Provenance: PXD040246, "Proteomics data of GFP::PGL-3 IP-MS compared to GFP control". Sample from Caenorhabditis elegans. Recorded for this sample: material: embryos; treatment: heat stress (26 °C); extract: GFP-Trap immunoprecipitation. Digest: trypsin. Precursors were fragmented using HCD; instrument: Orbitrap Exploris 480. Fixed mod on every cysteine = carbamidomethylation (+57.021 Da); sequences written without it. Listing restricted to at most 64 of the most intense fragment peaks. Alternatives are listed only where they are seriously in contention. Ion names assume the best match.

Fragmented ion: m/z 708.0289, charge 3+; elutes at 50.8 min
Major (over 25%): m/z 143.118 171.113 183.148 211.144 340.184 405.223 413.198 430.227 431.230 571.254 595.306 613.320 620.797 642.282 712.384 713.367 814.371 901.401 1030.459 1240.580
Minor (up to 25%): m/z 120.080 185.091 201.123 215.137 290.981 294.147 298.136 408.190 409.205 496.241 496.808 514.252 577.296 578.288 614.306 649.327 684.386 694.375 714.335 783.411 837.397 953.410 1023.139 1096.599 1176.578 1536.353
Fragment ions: 294.147 = y2 +M[Oxidation]K; 408.190 = y3 +N; 571.254 = y4 +Y; 642.282 = y5 +A; 814.371 = y7 +TA; 901.401 = y8 +S; 1030.459 = y9 +E; 1240.580 = y11 +PL; 620.797 = y11++; 171.113 = b2 +AV; 783.411 = b8; 578.288 = y5-CH4SO; 649.327 = y6-CH4SO; 1176.578 = y11-CH4SO; 143.118 = a2; 340.184 = int. PLE; 413.198 = int. PSLD; 514.252 = int. PSLDT; 613.320 = int. PSLDTV
Proposed peptide: AVPSLDTVVPLESTAAYNM[Oxidation]K
Probability: 99%
Alternative assignments: none found
Formula: C93H152N22O32S
Share of listed intensity explained: 49%
Backbone bonds with an ion: 10 of 19
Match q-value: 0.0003
Protein: Propionyl-CoA carboxylase beta chain, mitochondrial (pccb-1, Q20676)
Position in protein: 294-313
Precursor neutral mass: 2121.065 Da